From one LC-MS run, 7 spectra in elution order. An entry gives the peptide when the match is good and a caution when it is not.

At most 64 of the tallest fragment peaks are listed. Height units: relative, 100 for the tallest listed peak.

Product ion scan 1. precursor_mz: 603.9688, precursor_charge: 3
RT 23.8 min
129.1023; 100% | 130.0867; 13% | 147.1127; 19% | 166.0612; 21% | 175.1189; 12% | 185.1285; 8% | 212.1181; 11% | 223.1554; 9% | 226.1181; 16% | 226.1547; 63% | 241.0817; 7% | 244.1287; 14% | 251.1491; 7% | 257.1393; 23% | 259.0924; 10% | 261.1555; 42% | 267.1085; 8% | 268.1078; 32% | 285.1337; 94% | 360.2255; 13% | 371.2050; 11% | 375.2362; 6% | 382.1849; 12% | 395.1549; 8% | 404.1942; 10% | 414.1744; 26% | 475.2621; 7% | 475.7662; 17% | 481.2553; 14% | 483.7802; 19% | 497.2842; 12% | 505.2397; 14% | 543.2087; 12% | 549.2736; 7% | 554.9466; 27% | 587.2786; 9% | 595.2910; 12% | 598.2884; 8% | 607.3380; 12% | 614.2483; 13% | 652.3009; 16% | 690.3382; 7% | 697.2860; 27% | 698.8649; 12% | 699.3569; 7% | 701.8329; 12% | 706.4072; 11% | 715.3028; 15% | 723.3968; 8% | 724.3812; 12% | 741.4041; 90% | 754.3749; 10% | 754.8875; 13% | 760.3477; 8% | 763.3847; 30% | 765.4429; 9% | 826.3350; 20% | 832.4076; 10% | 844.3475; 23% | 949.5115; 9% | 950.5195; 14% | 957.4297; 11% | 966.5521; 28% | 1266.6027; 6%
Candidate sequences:
1) FHEEATEPKPFHVNK (prob. 0.99)
Modifications: none
Explained peaks:
y1-H2O: 129.1023
y1-NH3: 130.0867
y1: 147.1127
PK internal: 226.1547
EE-H2O internal: 241.0817
y2-NH3: 244.1287
a2: 257.1393
EE internal: 259.0924
y2: 261.1555
HE internal: 267.1085
b2: 285.1337
y3: 360.2255
y6²⁺: 371.2050
PFH internal: 382.1849
b3: 414.1744
y8-NH3²⁺: 475.2621
PFHV internal: 481.2553
y8²⁺: 483.7802
y4: 497.2842
y14³⁺: 554.9466
parent-NH3³⁺: 598.2884
PKPFH internal: 607.3380
b6-H2O: 697.2860
y12²⁺: 698.8649
PKPFHV internal: 706.4072
b6: 715.3028
y6-NH3: 724.3812
y6: 741.4041
y13-H2O²⁺: 754.3749
y13²⁺: 763.3847
b7-H2O: 826.3350
b7: 844.3475
y8: 966.5521

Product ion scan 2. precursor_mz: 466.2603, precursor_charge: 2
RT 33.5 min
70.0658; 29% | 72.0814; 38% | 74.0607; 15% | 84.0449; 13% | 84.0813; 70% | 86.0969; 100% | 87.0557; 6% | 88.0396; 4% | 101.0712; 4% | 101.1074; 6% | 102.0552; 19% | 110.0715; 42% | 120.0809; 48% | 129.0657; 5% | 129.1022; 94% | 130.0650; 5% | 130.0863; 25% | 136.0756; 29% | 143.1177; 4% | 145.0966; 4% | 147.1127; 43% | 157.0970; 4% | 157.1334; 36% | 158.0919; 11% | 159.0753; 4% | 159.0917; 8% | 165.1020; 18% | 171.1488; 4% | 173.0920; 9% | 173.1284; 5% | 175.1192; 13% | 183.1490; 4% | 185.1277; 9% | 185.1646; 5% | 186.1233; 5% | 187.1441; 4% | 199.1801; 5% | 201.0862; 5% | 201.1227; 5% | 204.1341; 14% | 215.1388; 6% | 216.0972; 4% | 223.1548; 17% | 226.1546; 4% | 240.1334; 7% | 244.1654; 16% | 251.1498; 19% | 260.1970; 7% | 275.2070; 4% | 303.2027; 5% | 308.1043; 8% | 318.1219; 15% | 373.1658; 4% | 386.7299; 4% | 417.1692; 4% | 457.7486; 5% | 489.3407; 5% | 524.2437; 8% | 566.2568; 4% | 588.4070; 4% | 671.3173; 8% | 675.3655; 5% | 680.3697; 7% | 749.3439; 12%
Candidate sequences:
1) KQWWVGK (prob. 0.80)
2) something unlisted (prob. 0.20)
Explained peaks:
immonium V: 72.0814
immonium Q-NH3: 84.0449
immonium K-NH3: 84.0813
immonium Q: 101.0712
a1: 101.1074
y1-H2O: 129.1022
y1-NH3: 130.0863
y1: 147.1127
immonium W: 159.0917
y2-H2O: 186.1233
y2: 204.1341
b2-NH3: 240.1334
y3: 303.2027
parent-NH3²⁺: 457.7486
y5: 675.3655

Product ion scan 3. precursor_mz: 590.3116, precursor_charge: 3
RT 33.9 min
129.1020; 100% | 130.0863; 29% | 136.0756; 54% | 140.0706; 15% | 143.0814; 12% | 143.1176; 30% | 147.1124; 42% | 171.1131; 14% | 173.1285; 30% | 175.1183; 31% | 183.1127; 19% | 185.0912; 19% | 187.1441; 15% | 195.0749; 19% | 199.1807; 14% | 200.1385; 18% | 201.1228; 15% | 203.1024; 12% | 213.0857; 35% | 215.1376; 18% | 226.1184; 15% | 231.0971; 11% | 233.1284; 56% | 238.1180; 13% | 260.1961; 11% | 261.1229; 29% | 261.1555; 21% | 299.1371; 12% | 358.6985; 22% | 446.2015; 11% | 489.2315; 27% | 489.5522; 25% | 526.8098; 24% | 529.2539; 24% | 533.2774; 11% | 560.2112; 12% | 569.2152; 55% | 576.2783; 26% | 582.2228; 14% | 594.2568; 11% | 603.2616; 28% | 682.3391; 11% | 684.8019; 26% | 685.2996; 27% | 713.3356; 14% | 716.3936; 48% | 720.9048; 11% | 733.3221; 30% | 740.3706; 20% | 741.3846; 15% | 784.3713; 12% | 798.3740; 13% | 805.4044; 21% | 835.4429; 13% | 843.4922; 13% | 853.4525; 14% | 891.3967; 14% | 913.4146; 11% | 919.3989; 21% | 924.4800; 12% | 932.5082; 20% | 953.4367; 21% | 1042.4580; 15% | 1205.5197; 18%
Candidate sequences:
1) FLHNVELAEPTNEKK (prob. 0.90)
Modifications: none | From protein: Flavin-containing monooxygenase (100124247, A0A7M7GI64) | Organism: Nasonia vitripennis
Explained peaks:
y1-H2O: 129.1020
y1-NH3: 130.0863
y1: 147.1124
b2: 261.1555
y6²⁺: 358.6985
y6: 716.3936
b6: 740.3706
b7-H2O: 835.4429
b7: 853.4525
b8: 924.4800

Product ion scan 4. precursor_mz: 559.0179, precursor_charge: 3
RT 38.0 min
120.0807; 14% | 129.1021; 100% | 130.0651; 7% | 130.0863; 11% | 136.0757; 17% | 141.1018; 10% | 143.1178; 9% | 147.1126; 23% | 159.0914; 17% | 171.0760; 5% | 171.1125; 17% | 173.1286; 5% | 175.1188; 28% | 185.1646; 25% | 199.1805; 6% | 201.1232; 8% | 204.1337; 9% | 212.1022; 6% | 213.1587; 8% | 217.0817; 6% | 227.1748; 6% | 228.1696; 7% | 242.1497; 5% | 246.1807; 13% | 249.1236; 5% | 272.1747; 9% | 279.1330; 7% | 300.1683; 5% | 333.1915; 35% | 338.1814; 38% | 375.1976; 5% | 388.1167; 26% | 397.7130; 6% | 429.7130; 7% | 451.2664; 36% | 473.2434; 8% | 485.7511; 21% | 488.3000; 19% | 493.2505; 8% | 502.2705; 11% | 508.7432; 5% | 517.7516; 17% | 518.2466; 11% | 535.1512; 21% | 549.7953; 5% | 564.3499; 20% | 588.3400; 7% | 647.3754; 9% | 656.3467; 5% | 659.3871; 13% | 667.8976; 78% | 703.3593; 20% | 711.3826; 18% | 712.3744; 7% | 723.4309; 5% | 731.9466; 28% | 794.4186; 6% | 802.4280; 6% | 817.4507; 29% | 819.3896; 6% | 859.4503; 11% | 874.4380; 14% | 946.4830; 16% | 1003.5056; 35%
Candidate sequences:
1) IVKPNIVRPVALGNGK (prob. 0.90)
Modifications: none | From protein: Uncharacterized protein (A0A7M7QMN3) | Organism: Nasonia vitripennis
Explained peaks:
y1-H2O: 129.1021
y1-NH3: 130.0863
y1: 147.1126
a2: 185.1646
y2: 204.1337
b2: 213.1587
ALG internal: 242.1497
y3-H2O: 300.1683
y4: 375.1976
y14³⁺: 488.3000
y13-NH3²⁺: 659.3871
y13²⁺: 667.8976
y14-NH3²⁺: 723.4309
y14²⁺: 731.9466
Probably co-isolated: IGSGVDNIDVK, 2+, precursor 558.80. Ions: b2 171.1125, y2 246.1807, y6 703.3593, y7 802.4280, y8 859.4503, y9 946.4830, y10 1003.5056

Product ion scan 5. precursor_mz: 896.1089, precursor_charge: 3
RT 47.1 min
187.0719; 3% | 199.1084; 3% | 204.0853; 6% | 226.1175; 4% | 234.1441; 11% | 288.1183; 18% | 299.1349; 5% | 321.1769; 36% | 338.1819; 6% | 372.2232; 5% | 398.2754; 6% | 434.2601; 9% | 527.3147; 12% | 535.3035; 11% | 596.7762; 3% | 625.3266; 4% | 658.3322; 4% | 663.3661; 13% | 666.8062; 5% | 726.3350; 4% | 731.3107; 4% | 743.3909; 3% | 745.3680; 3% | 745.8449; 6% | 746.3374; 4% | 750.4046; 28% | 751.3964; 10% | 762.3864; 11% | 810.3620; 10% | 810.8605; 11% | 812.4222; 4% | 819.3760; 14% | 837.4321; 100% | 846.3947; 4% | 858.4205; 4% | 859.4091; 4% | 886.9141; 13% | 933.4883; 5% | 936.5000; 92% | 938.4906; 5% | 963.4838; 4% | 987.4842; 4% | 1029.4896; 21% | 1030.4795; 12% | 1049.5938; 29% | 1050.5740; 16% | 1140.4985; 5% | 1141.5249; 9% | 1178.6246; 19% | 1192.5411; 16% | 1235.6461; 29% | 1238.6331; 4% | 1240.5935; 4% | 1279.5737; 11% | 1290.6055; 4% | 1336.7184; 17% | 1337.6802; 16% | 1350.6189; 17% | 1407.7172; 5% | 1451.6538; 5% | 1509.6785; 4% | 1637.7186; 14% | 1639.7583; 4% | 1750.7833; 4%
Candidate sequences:
1) KVAVESEDGNYSATGEIVSSQTISSK (prob. 0.99)
Modifications: none
Explained peaks:
GE internal: 187.0719
y2: 234.1441
TGE internal: 288.1183
y3: 321.1769
b4: 398.2754
y4: 434.2601
b5: 527.3147
y5: 535.3035
b11²⁺: 596.7762
y6: 663.3661
b13-H2O²⁺: 666.8062
b14²⁺: 726.3350
b7: 743.3909
b15-H2O²⁺: 745.8449
b15-NH3²⁺: 746.3374
y7: 750.4046
b16-H2O²⁺: 810.3620
b16-NH3²⁺: 810.8605
b16²⁺: 819.3760
y8: 837.4321
b8: 858.4205
y9: 936.5000
b10: 1029.4896
y10: 1049.5938
y11: 1178.6246
b11: 1192.5411
y12: 1235.6461
b12: 1279.5737
b13: 1350.6189
y14: 1407.7172
b14: 1451.6538
b16: 1637.7186
b17: 1750.7833

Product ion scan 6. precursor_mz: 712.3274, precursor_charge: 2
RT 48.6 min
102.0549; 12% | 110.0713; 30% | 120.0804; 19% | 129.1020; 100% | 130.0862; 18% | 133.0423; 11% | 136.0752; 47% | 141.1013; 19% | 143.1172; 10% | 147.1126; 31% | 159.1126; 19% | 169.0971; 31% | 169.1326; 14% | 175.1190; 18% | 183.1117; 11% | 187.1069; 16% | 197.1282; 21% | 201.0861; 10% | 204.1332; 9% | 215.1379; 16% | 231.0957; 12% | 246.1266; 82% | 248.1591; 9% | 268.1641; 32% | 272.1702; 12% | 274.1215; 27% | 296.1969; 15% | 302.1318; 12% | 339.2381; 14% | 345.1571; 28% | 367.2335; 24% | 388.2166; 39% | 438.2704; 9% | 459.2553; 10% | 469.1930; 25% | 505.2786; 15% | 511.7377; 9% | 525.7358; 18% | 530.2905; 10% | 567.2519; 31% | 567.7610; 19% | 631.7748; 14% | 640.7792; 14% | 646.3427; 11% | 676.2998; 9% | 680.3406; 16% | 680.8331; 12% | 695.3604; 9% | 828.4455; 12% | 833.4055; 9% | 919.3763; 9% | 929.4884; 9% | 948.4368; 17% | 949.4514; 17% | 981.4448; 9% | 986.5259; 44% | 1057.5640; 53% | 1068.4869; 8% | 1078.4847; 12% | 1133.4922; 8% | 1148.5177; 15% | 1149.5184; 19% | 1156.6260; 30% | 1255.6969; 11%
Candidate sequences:
1) KYNVSFDM[Oxidation]FEK (prob. 0.90)
Modifications: oxidation on M8 | From protein: Glutathione peroxidase (100114603, A0A7M7G8T9) | Organism: Nasonia vitripennis
Explained peaks:
immonium E: 102.0549
immonium F: 120.0804
y1-H2O: 129.1020
y1-NH3: 130.0862
immonium Y: 136.0752
y1: 147.1126
b4: 505.2786
y7: 919.3763
b9: 1148.5177
b9+i: 1149.5184

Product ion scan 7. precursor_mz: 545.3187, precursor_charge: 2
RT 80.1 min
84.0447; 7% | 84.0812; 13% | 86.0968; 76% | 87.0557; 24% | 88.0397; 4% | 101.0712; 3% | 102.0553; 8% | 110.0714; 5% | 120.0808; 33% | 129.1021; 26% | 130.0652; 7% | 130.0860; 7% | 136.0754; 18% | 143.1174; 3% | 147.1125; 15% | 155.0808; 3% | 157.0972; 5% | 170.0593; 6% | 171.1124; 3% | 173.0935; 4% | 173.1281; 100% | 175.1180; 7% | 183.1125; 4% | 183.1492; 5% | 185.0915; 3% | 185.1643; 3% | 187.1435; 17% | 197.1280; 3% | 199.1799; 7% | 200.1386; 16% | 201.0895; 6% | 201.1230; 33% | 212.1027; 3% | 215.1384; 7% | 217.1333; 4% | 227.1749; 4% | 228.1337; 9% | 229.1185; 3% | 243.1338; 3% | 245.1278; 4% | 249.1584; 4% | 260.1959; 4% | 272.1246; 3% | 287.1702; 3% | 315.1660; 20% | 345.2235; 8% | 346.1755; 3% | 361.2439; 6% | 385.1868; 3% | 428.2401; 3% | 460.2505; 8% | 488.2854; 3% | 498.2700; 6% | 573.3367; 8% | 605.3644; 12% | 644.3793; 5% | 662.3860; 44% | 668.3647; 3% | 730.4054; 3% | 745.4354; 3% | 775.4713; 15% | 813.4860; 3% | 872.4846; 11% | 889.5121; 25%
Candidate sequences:
1) SLNLGPFTIK (prob. 0.99)
Modifications: none | From protein: histidine--tRNA ligase (100121501, A0A7M7Q843) | Organism: Nasonia vitripennis
Explained peaks:
immonium K-NH3: 84.0812
immonium L/I: 86.0968
immonium N: 87.0557
immonium F: 120.0808
y1-H2O: 129.1021
y1-NH3: 130.0860
LG-CO internal: 143.1174
y1: 147.1125
GP internal: 155.0808
LG internal: 171.1124
a2: 173.1281
b2-H2O: 183.1125
TI-CO internal: 187.1435
TI-H2O internal: 197.1280
LN-CO internal: 200.1386
b2: 201.1230
TI internal: 215.1384
PF-CO internal: 217.1333
LN internal: 228.1337
PF internal: 245.1278
y2: 260.1959
a3: 287.1702
b3: 315.1660
PFT internal: 346.1755
y3: 361.2439
y5: 605.3644
y6-H2O: 644.3793
y6: 662.3860
y7: 775.4713
y8-NH3: 872.4846
y8: 889.5121

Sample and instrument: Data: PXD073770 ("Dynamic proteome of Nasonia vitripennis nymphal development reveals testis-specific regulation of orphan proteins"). Sampled organism(s): Nasonia vitripennis. Proteins were digested with trypsin. The experiment used Q Exactive HF as its mass spectrometer.